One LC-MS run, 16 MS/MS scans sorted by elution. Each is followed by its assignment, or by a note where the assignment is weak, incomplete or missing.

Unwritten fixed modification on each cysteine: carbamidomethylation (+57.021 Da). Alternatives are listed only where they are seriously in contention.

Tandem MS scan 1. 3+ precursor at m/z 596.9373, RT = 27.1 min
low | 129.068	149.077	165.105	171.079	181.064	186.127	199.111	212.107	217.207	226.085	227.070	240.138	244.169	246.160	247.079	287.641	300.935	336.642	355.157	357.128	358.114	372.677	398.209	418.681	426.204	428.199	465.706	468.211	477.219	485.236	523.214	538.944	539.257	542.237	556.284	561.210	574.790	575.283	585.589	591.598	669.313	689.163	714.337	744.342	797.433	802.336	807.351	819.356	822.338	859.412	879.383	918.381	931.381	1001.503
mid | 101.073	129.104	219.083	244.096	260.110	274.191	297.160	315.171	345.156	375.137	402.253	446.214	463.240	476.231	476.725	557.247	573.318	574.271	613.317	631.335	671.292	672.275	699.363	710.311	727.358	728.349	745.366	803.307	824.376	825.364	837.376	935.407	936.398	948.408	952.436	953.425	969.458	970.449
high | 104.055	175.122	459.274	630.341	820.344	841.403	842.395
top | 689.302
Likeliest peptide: KGEMQDMQNN(-nh3)GNGQVR [low, 55%]; or KGEMQDMQN(-nh3)NGNGQVR [very low, 20%]
Positional isomers that this scan does not fully resolve.
Marked peaks (top candidate): {"689.302": "b6", "104.055": "immonium M", "841.403": "y8", "459.274": "y4", "820.344": "b7", "630.341": "y6", "175.122": "y1", "101.073": "immonium Q", "446.214": "b4", "727.358": "y7", "274.191": "y2", "574.271": "b5", "952.436": "y9-17", "824.376": "y8-17", "573.318": "y5", "672.275": "b6-17", "315.171": "b3", "969.458": "y9", "948.408": "b8", "613.317": "y6-17", "219.083": "internal DM-28", "345.156": "b6^2+", "260.110": "internal MQ", "244.096": "internal QD", "671.292": "b6-18", "557.247": "b5-17", "402.253": "y3", "297.160": "b3-18", "375.137": "internal MQD", "476.725": "y9-17^2+", "247.079": "internal DM", "802.336": "y14^2+", "428.199": "b4-18", "287.641": "b5^2+", "186.127": "b2", "523.214": "b9-17^2+", "822.338": "y15-17^2+", "336.642": "b6-17^2+", "931.381": "b8-17", "465.706": "b8-18^2+", "485.236": "y9^2+"}

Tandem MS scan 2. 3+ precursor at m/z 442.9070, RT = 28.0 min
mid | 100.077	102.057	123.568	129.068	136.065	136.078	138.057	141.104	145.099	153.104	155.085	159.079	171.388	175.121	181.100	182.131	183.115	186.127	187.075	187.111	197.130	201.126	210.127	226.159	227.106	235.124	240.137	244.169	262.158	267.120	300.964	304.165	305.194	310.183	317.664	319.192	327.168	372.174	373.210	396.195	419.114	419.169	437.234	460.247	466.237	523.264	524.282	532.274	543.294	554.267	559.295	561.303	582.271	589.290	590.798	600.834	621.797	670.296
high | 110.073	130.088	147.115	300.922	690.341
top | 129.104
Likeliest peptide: QVAD(-h2o)KITESPEK [medium, 70%]
Marked peaks: {"129.104": "y1-18", "690.341": "y6", "147.115": "y1", "130.088": "y1-17", "460.247": "y4", "396.195": "b4", "589.290": "y5", "102.057": "immonium E", "373.210": "y3", "437.234": "p-17^3+", "210.127": "b2-18", "319.192": "b6^2+", "187.111": "y3^2+", "590.798": "b11^2+", "310.183": "b6-18^2+"}

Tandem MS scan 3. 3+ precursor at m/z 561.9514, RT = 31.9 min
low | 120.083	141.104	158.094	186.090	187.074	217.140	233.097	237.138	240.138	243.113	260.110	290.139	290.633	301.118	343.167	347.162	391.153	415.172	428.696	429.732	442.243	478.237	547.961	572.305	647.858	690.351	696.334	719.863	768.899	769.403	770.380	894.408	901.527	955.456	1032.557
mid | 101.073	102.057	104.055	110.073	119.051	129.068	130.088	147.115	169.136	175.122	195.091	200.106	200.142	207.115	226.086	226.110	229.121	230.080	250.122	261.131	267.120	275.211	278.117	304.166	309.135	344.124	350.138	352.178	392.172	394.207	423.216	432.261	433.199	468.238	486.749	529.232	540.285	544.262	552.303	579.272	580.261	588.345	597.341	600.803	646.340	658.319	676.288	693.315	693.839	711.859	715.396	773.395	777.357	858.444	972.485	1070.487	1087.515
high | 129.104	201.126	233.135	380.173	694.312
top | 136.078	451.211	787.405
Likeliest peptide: M(ox)LMMQMGQKPSEKK as its M+1 isotope [medium, 75%]
Marked peaks: {"233.135": "a2", "129.104": "y1-18", "711.859": "y12^2+", "101.073": "immonium Q", "540.285": "p-64^3+", "646.340": "y11^2+", "588.345": "y5", "147.115": "y1", "104.055": "immonium M", "102.057": "immonium E", "261.131": "b2", "275.211": "y2", "130.088": "y1-17", "392.172": "b3", "901.527": "y8", "572.305": "y10-17^2+", "1032.557": "y9"}

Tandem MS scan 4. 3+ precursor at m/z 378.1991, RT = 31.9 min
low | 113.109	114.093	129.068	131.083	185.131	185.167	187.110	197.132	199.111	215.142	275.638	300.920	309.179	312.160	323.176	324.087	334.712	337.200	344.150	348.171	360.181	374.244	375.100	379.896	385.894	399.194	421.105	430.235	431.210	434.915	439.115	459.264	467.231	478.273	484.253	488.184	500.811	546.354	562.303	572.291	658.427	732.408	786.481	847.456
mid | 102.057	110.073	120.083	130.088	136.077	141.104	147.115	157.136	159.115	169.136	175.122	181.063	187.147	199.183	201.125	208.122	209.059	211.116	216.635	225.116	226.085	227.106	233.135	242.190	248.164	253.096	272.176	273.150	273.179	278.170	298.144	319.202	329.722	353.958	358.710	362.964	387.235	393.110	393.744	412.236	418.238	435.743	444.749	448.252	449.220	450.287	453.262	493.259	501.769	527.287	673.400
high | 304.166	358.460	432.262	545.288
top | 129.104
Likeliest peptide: ENDDLLKER as its M+1 isotope [high, 99%]
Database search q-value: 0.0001; Protein: Polysaccharide biosynthesis protein (CKN69_01930, A0A2R7ZYX8); Protein's organism: Carnobacterium divergens; Order taken from the database: none
Marked peaks: {"432.262": "y3", "304.166": "y2", "444.749": "y7^2+", "175.122": "y1", "329.722": "y5^2+", "102.057": "a1", "208.122": "y3-17^2+", "216.635": "y3^2+", "273.179": "y4^2+", "226.085": "b2-18", "387.235": "y6^2+", "493.259": "y8-17^2+", "435.743": "y7-18^2+", "501.769": "y8^2+", "344.150": "internal DDL"}

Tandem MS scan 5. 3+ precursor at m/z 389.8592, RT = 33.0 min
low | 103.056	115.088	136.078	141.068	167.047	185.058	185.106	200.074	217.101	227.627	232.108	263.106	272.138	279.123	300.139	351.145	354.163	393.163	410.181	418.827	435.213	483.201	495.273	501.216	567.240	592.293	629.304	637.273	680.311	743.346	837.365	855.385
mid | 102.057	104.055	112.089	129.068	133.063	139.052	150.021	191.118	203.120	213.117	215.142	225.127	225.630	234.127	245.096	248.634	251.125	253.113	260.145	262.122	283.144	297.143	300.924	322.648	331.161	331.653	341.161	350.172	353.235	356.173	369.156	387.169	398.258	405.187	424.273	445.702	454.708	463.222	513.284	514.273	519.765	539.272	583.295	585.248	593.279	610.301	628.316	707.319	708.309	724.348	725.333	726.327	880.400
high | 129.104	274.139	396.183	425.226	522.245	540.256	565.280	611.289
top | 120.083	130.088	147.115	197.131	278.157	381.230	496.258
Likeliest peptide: ELRDNN(deam)FMK [medium, 70%]; or ELRDN(deam)NFMK [very low, 25%]
Positional isomers that this scan does not fully resolve.
Protein: Large ribosomal subunit protein uL14 (rplN, A0A2R7ZTY3); Protein's organism: Carnobacterium divergens
Marked peaks (top candidate): {"147.115": "y1", "120.083": "immonium F", "278.157": "y2", "130.088": "y1-17", "381.230": "b3-18", "496.258": "b4-18", "129.104": "y1-18", "425.226": "y3", "540.256": "y4", "522.245": "y4-18", "611.289": "b5-17", "104.055": "immonium M", "725.333": "b6-18", "610.301": "b5-18", "225.127": "b2-18", "260.145": "y2-18", "213.117": "y3^2+", "215.142": "a2", "248.634": "b4-18^2+", "463.222": "y7^2+", "454.708": "y7-17^2+", "191.118": "b3-18^2+", "102.057": "a1", "726.327": "b6-17", "519.765": "y8^2+", "514.273": "b4", "445.702": "b7^2+", "628.316": "b5", "262.122": "y4-17^2+", "112.089": "immonium R-17", "263.106": "internal N(deam)F", "743.346": "b6", "501.216": "internal RDNN(deam)", "637.273": "y5-17", "272.138": "internal RD"}

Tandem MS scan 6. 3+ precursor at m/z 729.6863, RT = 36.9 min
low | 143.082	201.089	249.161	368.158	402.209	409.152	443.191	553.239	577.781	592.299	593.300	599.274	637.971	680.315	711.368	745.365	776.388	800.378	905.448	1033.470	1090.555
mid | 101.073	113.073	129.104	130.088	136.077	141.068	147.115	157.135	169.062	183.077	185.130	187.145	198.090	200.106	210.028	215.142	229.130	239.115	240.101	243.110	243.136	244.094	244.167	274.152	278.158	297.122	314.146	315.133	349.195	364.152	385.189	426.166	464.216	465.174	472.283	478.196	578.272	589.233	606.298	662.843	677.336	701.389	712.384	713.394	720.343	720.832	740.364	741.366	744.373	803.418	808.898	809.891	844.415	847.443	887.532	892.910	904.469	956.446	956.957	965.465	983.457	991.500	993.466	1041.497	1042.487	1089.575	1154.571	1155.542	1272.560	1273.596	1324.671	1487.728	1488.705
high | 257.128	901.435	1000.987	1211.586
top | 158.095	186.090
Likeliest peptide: NAAQNAEYIGYSTPNKDAMK as its M+1 isotope [high, 99%]
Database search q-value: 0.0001; Order taken from the database: N1-A2, P14-D17
Marked peaks: {"186.090": "b2", "158.095": "a2", "1211.586": "y11", "257.128": "b3", "901.435": "y16^2+", "1000.987": "y18^2+", "803.418": "y7", "956.957": "y17-17^2+", "991.500": "y9", "744.373": "y13^2+", "844.415": "y15^2+", "147.115": "y1", "136.077": "immonium Y", "808.898": "y14^2+", "129.104": "y1-18", "240.101": "b3-17", "200.106": "internal AQ", "606.298": "y11^2+", "1324.671": "y12", "965.465": "y17^2+", "315.133": "internal NAE", "349.195": "y3", "478.196": "internal NAEY", "662.843": "y12^2+", "904.469": "y8", "1487.728": "y13", "101.073": "immonium Q", "1154.571": "y10", "130.088": "y1-17", "385.189": "b4", "278.158": "y2", "297.122": "internal NAE-18", "183.077": "internal AE-18", "169.062": "b2-17", "229.130": "a3", "239.115": "b3-18", "243.110": "internal QN", "364.152": "internal AEY", "402.209": "y7^2+", "443.191": "internal QNAE", "577.781": "y10^2+", "553.239": "b6-17", "368.158": "b4-17", "800.378": "y14-17^2+", "143.082": "internal AA", "201.089": "internal AE"}

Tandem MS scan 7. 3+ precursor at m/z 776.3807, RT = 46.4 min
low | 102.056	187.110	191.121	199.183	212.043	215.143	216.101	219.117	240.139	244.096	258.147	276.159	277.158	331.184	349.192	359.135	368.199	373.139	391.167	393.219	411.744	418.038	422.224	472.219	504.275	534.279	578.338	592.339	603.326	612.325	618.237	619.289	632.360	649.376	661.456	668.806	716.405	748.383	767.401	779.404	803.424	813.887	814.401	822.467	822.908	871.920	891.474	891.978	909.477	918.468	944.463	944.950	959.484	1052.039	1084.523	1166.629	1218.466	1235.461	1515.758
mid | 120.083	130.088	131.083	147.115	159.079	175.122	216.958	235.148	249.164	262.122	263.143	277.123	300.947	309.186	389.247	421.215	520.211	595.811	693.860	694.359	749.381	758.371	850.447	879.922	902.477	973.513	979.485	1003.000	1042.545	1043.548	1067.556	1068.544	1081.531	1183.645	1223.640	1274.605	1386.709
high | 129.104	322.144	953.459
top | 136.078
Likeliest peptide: SAYVFNEEYGVGTNYKDLEK as its M+1 isotope [high, 99%]
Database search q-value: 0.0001; Protein: ATP-dependent helicase/nuclease subunit A (addA, A0AAW8RAB4); Protein's organism: Carnobacterium divergens; Order taken from the database: S1-A2, G12-T13, N14-Y15
Marked peaks: {"136.078": "immonium Y", "322.144": "b3", "953.459": "y16^2+", "129.104": "y1-18", "235.148": "internal YV-28", "1067.556": "y9", "131.083": "a2", "1003.000": "y17^2+", "120.083": "immonium F", "147.115": "y1", "159.079": "b2", "879.922": "y15^2+", "1223.640": "y11", "263.143": "internal YV", "758.371": "y13^2+", "694.359": "y12^2+ iso1", "1386.709": "y12", "421.215": "b4", "693.860": "y12^2+", "262.122": "internal FN", "749.381": "y13-18^2+", "389.247": "y3", "520.211": "internal FNEE", "130.088": "y1-17", "393.219": "a4", "244.096": "internal NE", "391.167": "internal FNE", "373.139": "internal NEE", "276.159": "y2", "822.908": "y14^2+", "102.056": "immonium E", "814.401": "y14-17^2+", "944.950": "y16-17^2+", "1166.629": "y10", "813.887": "y14-18^2+", "944.463": "y16-18^2+", "1084.523": "y18^2+", "504.275": "y4", "216.101": "internal TN", "891.474": "y7-18", "632.360": "y5", "909.477": "y7", "1515.758": "y13", "603.326": "y11-18^2+", "612.325": "y11^2+", "534.279": "y9^2+", "258.147": "y2-18"}

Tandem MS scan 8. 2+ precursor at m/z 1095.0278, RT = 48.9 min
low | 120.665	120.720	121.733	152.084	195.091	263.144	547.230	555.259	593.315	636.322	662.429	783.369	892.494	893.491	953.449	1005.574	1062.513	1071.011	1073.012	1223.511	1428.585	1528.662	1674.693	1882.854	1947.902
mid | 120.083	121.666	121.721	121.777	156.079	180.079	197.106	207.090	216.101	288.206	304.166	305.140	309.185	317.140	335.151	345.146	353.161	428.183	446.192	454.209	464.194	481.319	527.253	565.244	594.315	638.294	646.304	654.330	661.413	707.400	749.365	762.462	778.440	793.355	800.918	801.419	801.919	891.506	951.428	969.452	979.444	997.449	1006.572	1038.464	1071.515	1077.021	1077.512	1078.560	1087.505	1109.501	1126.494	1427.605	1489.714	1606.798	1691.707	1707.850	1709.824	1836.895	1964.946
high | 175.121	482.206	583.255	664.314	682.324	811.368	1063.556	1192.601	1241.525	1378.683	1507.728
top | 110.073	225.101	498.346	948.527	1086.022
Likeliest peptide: HSQETVEWEDGQ(deam)TYPLIR [fairly high, 90%]
Protein: Large ribosomal subunit protein bL31B (rpmE2, A0AAW9JW86); Protein's organism: Carnobacterium maltaromaticum; Order taken from the database: H1-S2, P15-L16
Marked peaks: {"225.101": "b2", "110.073": "immonium H", "1086.022": "p-18^2+", "948.527": "y8", "498.346": "y4", "1378.683": "y11", "811.368": "b7", "1507.728": "y12", "1063.556": "y9", "482.206": "b4", "175.121": "y1", "682.324": "b6", "1192.601": "y10", "664.314": "b6-18", "1241.525": "b10", "583.255": "b5", "762.462": "y6", "565.244": "b5-18", "353.161": "b3", "997.449": "b8", "1126.494": "b9", "1606.798": "y13", "661.413": "y5", "1707.850": "y14", "335.151": "b3-18", "793.355": "b7-18", "951.428": "b16^2+", "481.319": "y4-17", "654.330": "a6", "1836.895": "y15", "197.106": "a2", "216.101": "internal SQ", "1691.707": "b14", "891.506": "y7", "454.209": "a4", "288.206": "y2", "464.194": "b4-18", "345.146": "internal SQE", "207.090": "b2-18", "1489.714": "y12-18", "1964.946": "y16", "969.452": "a8", "979.444": "b8-18", "446.192": "internal SQET", "783.369": "a7", "1223.511": "b10-18", "555.259": "a5"}

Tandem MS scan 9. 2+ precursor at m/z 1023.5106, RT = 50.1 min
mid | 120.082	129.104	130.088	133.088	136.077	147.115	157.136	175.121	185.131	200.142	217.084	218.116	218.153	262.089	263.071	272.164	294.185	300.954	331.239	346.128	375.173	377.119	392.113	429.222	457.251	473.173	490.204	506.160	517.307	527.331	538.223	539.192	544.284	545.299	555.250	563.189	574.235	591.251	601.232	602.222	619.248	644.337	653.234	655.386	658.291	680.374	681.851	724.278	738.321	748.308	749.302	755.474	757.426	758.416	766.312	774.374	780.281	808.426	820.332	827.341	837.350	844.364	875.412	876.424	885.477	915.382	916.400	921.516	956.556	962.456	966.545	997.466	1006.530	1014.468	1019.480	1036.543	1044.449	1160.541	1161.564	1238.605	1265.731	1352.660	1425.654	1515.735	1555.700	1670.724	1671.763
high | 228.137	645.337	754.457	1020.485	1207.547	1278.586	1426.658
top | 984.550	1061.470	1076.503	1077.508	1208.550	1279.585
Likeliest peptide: TEKDGLIQVPAIM(ox)DNGEAGA as its M+1 isotope [fairly high, 90%]
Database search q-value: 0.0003; Protein: Aspartyl/glutamyl-tRNA(Asn/Gln) amidotransferase subunit C (gatC, A0AAW8R964); Protein's organism: Carnobacterium divergens; Order taken from the database: T1-L6, P10-I12, M13-E17, A18-A20
Marked peaks: {"984.550": "b9", "1061.470": "y11", "645.337": "b6 iso1", "757.426": "b7", "885.477": "b8", "997.466": "y11-64", "644.337": "b6", "966.545": "b9-18", "956.556": "a9", "1160.541": "y12", "1265.731": "b12", "1044.449": "y11-17", "218.116": "y3"}

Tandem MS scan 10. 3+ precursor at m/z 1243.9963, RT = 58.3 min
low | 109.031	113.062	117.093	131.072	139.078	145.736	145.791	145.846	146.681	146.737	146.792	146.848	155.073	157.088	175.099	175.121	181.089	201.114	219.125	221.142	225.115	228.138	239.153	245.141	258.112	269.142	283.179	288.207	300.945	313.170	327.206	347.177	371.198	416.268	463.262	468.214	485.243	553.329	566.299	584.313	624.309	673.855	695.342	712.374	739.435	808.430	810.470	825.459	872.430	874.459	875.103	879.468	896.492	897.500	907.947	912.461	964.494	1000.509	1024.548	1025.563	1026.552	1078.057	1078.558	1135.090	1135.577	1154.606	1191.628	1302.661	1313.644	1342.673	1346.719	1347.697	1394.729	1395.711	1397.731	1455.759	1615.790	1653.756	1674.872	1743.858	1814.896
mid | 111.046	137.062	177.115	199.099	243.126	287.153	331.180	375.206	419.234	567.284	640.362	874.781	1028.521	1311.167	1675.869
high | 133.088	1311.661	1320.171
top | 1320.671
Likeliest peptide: ISILYLLEKQELN(deam)VGAIAQCLGM(ox)EQSAVSHQLR as its M+1 isotope [low, 45%]; or ISILYLLEKQELNVGAIAQ(deam)CLGM(ox)EQSAVSHQLR as its M+1 isotope [very low, 15%]; or ISILYLLEKQ(deam)ELNVGAIAQCLGM(ox)EQSAVSHQLR as its M+1 isotope [very low, 15%]; or ISILYLLEKQELNVGAIAQCLGM(ox)EQSAVSHQLR as its M+2 isotope [very low, 15%]
The extra dalton could be deamidation or an isotope peak.
Marked peaks (top candidate): {"640.362": "y5", "175.121": "y1", "897.500": "y8", "416.268": "y3", "553.329": "y4", "1025.563": "y9", "1154.606": "y10", "810.470": "y7", "739.435": "y6", "288.207": "y2"}

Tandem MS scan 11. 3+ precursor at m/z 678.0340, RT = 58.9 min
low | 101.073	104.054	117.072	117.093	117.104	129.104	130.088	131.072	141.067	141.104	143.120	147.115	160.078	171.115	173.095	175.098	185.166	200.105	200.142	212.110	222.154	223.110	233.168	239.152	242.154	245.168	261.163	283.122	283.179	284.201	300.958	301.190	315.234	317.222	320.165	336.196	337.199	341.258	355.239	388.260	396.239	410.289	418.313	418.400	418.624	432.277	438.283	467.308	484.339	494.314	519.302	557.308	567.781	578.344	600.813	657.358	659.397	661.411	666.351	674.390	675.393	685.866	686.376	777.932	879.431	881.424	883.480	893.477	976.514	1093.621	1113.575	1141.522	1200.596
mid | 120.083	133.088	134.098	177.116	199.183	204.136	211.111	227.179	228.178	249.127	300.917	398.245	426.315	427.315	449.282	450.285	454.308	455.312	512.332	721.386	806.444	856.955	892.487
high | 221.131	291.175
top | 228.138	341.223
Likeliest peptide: no peptide assigned

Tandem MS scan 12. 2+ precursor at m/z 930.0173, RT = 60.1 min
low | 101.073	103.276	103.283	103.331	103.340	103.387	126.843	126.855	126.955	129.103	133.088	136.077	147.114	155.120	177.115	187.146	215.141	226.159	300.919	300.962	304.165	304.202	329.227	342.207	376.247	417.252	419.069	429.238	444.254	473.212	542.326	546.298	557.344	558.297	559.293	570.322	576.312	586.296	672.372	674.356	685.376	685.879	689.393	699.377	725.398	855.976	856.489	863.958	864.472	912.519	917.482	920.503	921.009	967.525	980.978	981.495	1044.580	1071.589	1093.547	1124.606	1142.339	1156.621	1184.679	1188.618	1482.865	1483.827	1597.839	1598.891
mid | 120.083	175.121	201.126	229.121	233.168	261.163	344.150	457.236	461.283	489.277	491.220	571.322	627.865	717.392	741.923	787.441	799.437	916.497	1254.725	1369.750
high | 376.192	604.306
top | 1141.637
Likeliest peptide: FLDIDIPKEIQEIER as its M+1 isotope [high, 99%]
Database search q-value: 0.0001; Protein: Septation ring formation regulator EzrA (ezrA, A0A7Z8CXH2); Protein's organism: Carnobacterium divergens; Order taken from the database: K8-E9
Marked peaks: {"1141.637": "y9", "376.192": "b3", "604.306": "b5", "233.168": "a2", "571.322": "y9^2+", "261.163": "b2", "1369.750": "y11", "120.083": "immonium F", "344.150": "internal DID", "741.923": "y12^2+", "457.236": "internal LDID", "1254.725": "y10", "799.437": "y13^2+", "175.121": "y1", "717.392": "b6", "461.283": "a4", "489.277": "b4", "627.865": "y10^2+", "229.121": "internal LD", "787.441": "y6", "201.126": "internal LD-28", "1044.580": "y8", "674.356": "y5", "689.393": "a6", "586.296": "b5-18", "921.009": "p-17^2+", "417.252": "y3", "226.159": "internal PK", "685.879": "y11^2+ iso1", "576.312": "a5", "685.376": "y11^2+", "920.503": "p-18^2+", "855.976": "y14^2+", "342.207": "internal LDI", "304.165": "y2", "1124.606": "y9-17", "546.298": "y4", "1071.589": "b9", "725.398": "internal PKEIQE", "699.377": "b6-18", "1184.679": "b10", "101.073": "immonium Q"}

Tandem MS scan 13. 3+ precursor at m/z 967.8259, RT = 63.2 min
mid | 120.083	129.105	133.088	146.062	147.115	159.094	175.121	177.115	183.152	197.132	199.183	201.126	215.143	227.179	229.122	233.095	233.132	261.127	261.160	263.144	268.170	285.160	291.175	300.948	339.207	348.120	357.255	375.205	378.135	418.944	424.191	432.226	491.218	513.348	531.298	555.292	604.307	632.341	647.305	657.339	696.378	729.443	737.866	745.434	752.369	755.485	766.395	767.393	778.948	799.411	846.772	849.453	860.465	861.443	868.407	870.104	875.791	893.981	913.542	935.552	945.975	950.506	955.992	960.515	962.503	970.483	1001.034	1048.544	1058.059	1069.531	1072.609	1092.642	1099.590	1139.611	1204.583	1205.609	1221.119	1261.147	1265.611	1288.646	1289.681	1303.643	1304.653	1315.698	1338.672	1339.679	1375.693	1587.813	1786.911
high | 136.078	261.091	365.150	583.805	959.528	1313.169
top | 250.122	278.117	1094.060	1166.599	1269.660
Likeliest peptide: DKGPESGWLYAVNGLFPGYGANSYPLK as its M+1 isotope [fairly high, 90%]
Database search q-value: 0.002; Order taken from the database: D1-L9, Y10-A11, N13-G14, G18-Y19, G20-Y24, P25-L26
Marked peaks: {"1166.599": "y11", "583.805": "y11^2+", "136.078": "immonium Y", "737.866": "b14^2+", "120.083": "immonium F", "357.255": "y3", "129.105": "y1-18", "657.339": "y12^2+", "849.453": "y8", "1304.653": "b12 iso1", "1069.531": "y10", "147.115": "y1", "1204.583": "b11", "799.411": "y15^2+", "970.483": "b9", "159.094": "immonium W", "1303.643": "b12", "1587.813": "b15"}

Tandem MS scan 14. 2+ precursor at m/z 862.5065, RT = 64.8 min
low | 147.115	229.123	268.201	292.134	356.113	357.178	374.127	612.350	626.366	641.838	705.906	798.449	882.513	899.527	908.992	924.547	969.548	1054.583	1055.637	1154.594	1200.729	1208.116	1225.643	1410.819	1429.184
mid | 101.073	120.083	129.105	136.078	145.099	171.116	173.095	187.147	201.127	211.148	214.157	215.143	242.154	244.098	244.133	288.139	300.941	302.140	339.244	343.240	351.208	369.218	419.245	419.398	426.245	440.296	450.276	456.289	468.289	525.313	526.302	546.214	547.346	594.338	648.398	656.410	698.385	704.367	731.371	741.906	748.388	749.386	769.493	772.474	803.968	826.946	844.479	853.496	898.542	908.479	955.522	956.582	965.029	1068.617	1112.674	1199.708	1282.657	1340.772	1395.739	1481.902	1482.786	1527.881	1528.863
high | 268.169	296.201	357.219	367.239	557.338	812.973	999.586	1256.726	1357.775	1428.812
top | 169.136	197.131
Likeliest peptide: VPVATGSLTELVTVLD(-h2o)K [fairly high, 90%]
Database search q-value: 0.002; Protein: Glyceraldehyde-3-phosphate dehydrogenase (gap, A0A2R7ZY66); Protein's organism: Carnobacterium divergens; Order taken from the database: none
Marked peaks: {"197.131": "b2", "169.136": "a2", "1428.812": "y14", "268.169": "internal PVA", "1256.726": "y12", "1357.775": "y13", "812.973": "y16^2+", "367.239": "b4", "296.201": "b3", "357.219": "y3", "999.586": "y9", "557.338": "y5", "1527.881": "y15", "853.496": "p-18^2+", "1199.708": "y11", "145.099": "internal AT-28", "173.095": "internal AT", "339.244": "a4", "803.968": "y16-18^2+", "1112.674": "y10", "468.289": "b5", "369.218": "internal PVAT", "456.289": "y4", "656.410": "y6", "450.276": "b5-18", "244.133": "y2", "898.542": "y8", "955.522": "b10", "1068.617": "b11", "769.493": "y7", "129.105": "y1-18", "171.116": "internal VA", "215.143": "internal LT", "187.147": "internal LT-28", "201.127": "internal SL", "594.338": "b7-18", "525.313": "b6", "440.296": "a5", "147.115": "y1", "612.350": "b7", "1410.819": "y14-18", "705.906": "y14-18^2+"}

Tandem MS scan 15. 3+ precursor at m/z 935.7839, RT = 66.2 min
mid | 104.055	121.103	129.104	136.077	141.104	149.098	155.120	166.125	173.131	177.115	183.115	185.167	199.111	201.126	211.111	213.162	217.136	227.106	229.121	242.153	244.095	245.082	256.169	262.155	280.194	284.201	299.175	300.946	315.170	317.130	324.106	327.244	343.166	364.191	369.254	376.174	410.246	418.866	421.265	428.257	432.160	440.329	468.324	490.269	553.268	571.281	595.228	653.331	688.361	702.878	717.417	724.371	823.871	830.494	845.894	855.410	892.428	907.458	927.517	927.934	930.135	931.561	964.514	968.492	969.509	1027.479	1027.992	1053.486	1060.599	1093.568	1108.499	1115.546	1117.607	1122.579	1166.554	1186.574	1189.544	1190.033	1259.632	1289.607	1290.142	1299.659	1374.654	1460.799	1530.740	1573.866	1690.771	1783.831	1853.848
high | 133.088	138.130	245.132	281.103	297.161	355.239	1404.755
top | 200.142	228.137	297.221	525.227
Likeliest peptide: NISLYCGVDPTGDSMHIGHLIPFMM [fairly high, 90%]
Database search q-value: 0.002; Protein: Tyrosine--tRNA ligase (tyrS, A0A2R8A3N8); Protein's organism: Carnobacterium divergens; Order taken from the database: N1-I2, Y5-C6, G7-D9, P10-I21, P22-F23
Marked peaks: {"200.142": "a2", "525.227": "y4", "228.137": "b2", "297.161": "b3-18", "281.103": "y2", "376.174": "internal PFM", "410.246": "b4-18", "315.170": "b3", "432.160": "internal CGVD", "136.077": "immonium Y", "1027.992": "y19^2+", "892.428": "y16^2+", "428.257": "b4", "104.055": "immonium M", "1289.607": "y23^2+", "317.130": "internal CGV", "421.265": "internal IGHL", "364.191": "internal SLY", "1189.544": "y21^2+", "211.111": "b2-17"}

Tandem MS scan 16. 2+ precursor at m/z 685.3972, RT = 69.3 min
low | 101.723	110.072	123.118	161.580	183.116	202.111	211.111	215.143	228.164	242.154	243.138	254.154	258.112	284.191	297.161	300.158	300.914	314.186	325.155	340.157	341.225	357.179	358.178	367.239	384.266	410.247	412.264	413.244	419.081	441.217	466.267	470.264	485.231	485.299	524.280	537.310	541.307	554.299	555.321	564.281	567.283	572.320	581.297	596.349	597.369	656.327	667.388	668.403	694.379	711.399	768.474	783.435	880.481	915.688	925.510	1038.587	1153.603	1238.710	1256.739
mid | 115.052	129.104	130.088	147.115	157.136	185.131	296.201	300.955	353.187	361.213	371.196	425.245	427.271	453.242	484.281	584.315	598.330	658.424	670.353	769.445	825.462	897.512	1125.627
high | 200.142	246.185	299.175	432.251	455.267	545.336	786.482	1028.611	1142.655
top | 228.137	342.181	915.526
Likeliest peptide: (carb)-ALNIEQIIADVK [fairly high, 85%]
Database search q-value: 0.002; Protein: Large ribosomal subunit protein bL12 (rplL, A0A2R7ZU75); Protein's organism: Carnobacterium divergens; Order taken from the database: none
Marked peaks: {"228.137": "b2", "915.526": "y8", "342.181": "b3", "432.251": "y4", "246.185": "y2", "786.482": "y7", "545.336": "y5", "200.142": "a2", "1028.611": "y9", "1142.655": "y10", "455.267": "b4", "147.115": "y1", "658.424": "y6", "361.213": "y3", "115.052": "b1", "157.136": "internal IA-28", "371.196": "internal IEQ", "897.512": "y8-18", "185.131": "internal IA", "825.462": "b7", "1125.627": "y10-17", "130.088": "y1-17", "584.315": "b5", "353.187": "internal IEQ-18", "427.271": "a4", "484.281": "internal IEQI", "129.104": "y1-18", "325.155": "b3-17", "258.112": "internal EQ", "314.186": "a3", "470.264": "internal LNIE", "357.179": "internal NIE", "341.225": "internal LNI", "768.474": "y7-18", "567.283": "b5-17", "1238.710": "y11-17", "215.143": "internal IE-28", "413.244": "internal IIAD", "243.138": "internal IE", "300.158": "internal IAD", "242.154": "internal QI"}

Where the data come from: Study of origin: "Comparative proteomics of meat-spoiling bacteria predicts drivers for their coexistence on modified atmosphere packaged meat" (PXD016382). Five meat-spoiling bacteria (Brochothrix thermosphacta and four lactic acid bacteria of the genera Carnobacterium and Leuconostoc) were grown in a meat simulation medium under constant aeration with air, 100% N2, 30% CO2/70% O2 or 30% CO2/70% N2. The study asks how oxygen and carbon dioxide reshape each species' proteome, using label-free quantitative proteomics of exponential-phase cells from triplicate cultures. Recorded for this sample: material: bacterial cells; medium: meat simulation medium; time: exponential growth phase. Proteins were digested with trypsin. Precursors were fragmented using HCD; instrument: Q Exactive HF-X.